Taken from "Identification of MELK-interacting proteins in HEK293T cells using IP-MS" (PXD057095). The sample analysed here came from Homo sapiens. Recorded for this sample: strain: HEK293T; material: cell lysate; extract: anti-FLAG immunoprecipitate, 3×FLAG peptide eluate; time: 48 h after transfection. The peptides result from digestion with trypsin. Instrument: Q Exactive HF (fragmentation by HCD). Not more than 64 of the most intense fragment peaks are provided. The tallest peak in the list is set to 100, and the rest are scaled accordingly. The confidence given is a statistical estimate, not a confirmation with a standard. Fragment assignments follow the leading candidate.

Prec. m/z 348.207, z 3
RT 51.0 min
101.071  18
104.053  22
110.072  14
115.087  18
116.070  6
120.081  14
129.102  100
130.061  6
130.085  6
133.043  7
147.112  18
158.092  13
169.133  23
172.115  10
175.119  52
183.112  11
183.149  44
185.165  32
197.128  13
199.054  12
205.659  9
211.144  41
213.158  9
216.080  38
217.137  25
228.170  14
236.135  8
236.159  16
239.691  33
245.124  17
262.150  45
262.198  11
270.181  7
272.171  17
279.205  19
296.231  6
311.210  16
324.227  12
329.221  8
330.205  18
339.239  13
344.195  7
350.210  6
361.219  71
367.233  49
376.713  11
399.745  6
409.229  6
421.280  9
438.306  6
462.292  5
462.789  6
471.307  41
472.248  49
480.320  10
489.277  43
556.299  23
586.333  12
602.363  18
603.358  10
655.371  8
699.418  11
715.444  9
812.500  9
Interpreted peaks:
y1 +R	175.119
y4 +PAK	471.307
y4 2+	236.159
y5 +D	586.333
y6 +I	699.418
y6 2+	350.210
y7 2+ +V	399.745
b3 +MLV	344.195
y1-NH3	158.092
a2	217.137
immonium M	104.053
Best candidate: MLVIDPAKR - 0.99
Bond coverage: 5 of 8; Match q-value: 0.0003